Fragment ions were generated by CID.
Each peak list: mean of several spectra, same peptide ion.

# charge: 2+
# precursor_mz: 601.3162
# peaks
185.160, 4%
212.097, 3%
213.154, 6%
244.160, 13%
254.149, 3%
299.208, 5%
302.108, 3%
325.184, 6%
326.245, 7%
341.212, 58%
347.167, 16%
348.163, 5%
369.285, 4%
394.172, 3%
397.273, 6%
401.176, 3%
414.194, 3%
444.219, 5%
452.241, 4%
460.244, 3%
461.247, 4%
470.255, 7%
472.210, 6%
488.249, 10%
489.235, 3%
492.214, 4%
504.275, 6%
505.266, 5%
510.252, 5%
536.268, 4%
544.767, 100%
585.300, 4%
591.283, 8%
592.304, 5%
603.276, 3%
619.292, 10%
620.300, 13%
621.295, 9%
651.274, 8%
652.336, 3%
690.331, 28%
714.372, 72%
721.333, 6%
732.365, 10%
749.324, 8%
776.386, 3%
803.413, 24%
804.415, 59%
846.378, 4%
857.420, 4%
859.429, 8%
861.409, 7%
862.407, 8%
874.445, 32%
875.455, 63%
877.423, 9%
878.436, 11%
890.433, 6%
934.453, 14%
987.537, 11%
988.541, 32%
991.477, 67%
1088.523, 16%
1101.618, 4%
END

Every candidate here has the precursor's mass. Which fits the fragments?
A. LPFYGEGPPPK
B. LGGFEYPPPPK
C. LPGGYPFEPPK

The peptide is LPGGYPFEPPK (C).

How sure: 99%
Assignments:
212.097: internal PGG
244.160: y2
325.184: b4
341.212: y3
452.241: y4-H2O
460.244: a5
470.255: y4
472.210: internal PGGYP
488.249: b5
544.767: y10^2
585.300: b6
592.304: prec-H2O^2
714.372: y6
732.365: b7
859.429: y7-H2O
861.409: b8
862.407: b8 iso1
877.423: y7
934.453: y8
991.477: y9
1088.523: y10